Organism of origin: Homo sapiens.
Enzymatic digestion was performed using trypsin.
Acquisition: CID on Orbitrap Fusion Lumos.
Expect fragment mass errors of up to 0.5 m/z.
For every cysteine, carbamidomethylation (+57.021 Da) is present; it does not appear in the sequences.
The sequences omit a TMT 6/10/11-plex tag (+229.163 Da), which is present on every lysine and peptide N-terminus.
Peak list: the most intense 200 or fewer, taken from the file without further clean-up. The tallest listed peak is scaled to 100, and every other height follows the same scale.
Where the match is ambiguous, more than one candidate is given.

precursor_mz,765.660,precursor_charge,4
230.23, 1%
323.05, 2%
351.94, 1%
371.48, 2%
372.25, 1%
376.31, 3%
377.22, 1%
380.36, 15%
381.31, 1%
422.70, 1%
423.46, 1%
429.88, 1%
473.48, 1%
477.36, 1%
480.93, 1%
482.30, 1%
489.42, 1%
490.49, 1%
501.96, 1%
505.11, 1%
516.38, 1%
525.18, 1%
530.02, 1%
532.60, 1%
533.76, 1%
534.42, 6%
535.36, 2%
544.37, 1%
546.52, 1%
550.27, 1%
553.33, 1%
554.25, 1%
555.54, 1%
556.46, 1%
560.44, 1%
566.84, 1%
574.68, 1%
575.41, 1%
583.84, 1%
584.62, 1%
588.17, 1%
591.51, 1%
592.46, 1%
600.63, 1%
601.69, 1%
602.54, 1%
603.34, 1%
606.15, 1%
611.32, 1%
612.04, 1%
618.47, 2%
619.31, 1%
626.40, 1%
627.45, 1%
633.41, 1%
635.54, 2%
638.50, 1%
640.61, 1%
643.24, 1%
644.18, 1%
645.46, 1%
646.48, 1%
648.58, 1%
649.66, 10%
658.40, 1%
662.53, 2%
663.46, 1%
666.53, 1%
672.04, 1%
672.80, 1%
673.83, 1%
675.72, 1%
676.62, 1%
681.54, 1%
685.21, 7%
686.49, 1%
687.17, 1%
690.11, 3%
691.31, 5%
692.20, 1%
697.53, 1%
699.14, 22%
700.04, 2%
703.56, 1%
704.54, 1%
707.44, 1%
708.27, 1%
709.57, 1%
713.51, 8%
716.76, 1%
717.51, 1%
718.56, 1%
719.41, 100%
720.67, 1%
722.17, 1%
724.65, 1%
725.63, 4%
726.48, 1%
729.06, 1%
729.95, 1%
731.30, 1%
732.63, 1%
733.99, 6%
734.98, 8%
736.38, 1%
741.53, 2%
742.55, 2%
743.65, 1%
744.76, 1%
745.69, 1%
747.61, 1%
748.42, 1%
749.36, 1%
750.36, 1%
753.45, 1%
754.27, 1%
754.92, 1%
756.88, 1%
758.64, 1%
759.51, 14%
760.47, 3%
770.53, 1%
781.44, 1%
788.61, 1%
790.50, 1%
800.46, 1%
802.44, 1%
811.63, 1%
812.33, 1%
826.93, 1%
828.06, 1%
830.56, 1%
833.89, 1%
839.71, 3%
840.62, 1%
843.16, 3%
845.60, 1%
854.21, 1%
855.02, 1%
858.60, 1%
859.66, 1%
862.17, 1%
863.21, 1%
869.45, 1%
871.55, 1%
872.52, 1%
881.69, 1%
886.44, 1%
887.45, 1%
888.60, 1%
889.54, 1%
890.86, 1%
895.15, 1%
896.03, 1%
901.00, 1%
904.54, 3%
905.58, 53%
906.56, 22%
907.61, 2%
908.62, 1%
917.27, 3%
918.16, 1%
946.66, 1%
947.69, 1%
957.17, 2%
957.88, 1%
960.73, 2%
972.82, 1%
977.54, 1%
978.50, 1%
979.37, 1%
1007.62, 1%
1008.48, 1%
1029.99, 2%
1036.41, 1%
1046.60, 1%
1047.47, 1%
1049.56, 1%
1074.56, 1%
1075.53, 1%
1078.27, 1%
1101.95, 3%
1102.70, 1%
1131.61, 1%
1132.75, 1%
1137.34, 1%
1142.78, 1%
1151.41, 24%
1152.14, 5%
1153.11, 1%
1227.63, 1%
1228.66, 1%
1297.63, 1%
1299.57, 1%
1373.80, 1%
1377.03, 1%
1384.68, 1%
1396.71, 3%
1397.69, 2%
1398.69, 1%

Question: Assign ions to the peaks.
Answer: 376.31 (y(1) +K), 534.42 (y(3) +GT), 759.51 (y(5) +PQ), 380.36 (y(5)^2+), 699.14 (y(11)^2+), 917.27 (y(15)^2+), 719.41 (y(18)^3+ +PPQ), 905.58 (b(6)), 691.31 (b(17)^3+), 1101.95 (b(18)^2+ +M), 734.98 (b(18)^3+), 1151.41 (b(19)^2+ +V), 843.16 (b(21)^3+ +PQ), 733.99 (y(12)-H2O^2+), 377.22 (y(1) 13C), 535.36 (y(3) 13C), 760.47 (y(5) 13C), 906.56 (b(6) 13C)

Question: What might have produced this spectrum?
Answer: VNLFSDPPQPNHSIHTGMVPQGTK
Assignment confidence: confident, 99%

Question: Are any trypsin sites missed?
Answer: Zero.

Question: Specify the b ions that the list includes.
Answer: b6, b17, b18, b19 and b21.

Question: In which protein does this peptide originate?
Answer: Microtubule organization protein AKNA (AKNA, Q7Z591), residues 473 to 496.